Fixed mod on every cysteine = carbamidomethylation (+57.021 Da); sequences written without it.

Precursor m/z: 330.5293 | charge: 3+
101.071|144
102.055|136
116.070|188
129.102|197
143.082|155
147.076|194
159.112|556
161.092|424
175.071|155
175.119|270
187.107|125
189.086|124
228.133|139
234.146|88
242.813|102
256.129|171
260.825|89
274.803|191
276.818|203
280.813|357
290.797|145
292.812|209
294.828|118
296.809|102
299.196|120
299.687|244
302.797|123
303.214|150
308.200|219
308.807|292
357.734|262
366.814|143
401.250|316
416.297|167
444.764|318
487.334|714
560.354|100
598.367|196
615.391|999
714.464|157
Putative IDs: {"TSSVQALKR": 0.99}
Modified residues: none | Calculated monoisotopic mass: 988.5665 Da | Precursor error: -0.5 ppm | Species: Homo sapiens
Explained peaks: immonium Q 101.071 | internal SS-CO 147.076 | internal SV-CO 159.112 | a2 161.092 | internal SS 175.071 | y1 175.119 | internal SV 187.107 | b2 189.086 | internal VQ 228.133 | y5-NH3++ 299.687 | y2 303.214 | y5++ 308.200 | y6++ 357.734 | y7++ 401.250 | y3 416.297 | y8++ 444.764 | y4 487.334 | y5-NH3 598.367 | y5 615.391 | y6 714.464

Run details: Organism of origin: Homo sapiens. The peptides come from proteins digested with trypsin. Tandem mass spectra were obtained by HCD.